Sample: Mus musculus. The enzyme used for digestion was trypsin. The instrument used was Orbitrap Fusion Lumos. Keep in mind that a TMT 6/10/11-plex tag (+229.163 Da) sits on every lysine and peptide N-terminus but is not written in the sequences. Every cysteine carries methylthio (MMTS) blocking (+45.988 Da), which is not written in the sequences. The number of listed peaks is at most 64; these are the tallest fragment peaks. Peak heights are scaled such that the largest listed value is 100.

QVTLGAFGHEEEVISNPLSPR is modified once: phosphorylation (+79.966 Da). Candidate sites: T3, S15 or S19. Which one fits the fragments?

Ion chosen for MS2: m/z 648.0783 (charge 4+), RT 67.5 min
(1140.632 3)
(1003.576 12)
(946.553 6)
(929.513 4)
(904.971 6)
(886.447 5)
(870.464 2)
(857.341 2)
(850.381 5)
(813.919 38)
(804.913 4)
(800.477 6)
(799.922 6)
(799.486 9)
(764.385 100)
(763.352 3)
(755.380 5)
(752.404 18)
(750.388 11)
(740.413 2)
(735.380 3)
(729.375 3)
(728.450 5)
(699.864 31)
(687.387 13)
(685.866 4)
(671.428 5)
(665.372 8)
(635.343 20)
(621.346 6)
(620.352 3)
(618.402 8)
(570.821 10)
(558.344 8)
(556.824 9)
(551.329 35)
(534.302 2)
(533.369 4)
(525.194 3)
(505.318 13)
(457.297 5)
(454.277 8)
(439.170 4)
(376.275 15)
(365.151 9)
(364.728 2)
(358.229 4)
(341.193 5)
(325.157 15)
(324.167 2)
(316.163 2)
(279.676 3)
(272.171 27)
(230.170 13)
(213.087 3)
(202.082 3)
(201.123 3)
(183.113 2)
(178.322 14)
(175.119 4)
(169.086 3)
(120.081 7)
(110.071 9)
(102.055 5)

S19 is the site: QVTLGAFGHEEEVISNPLS[+79.9663]PR. ion(s): y5++ at 325.157, y3+ at 439.170 and y6+ at 763.352 | fits: S19 | does not fit: S15. The fragment evidence, b11++ at 699.864, b12++ at 764.385 and b13++ at 813.919, agrees with S19 but not with T3.

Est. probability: 99%
Labelled peaks: 102.055: immonium E, 110.071: immonium H, 120.081: immonium F, 175.119: y1+, 183.113: internal VT-H2O, 201.123: internal VT, 202.082: internal SN, 230.170: intact tag, 272.171: y2+, 325.157: y5++, 341.193: y3-H3PO4+, 358.229: b1+, 439.170: y3+, 454.277: y4-H3PO4+, 457.297: b2+, 525.194: internal HEEE, 551.329: y5-H3PO4+, 558.344: b3+, 570.821: b9++, 635.343: b10++, 665.372: y6-H3PO4+, 671.428: b4+, 699.864: b11++, 728.450: b5+, 752.404: y7-H3PO4+, 755.380: b12-H2O++, 763.352: y6+, 764.385: b12++, 799.486: b6+, 804.913: b13-H2O++, 813.919: b13++, 850.381: y7+, 870.464: b14++, 904.971: b15-H2O++, 946.553: b7+, 1003.576: b8+, 1140.632: b9+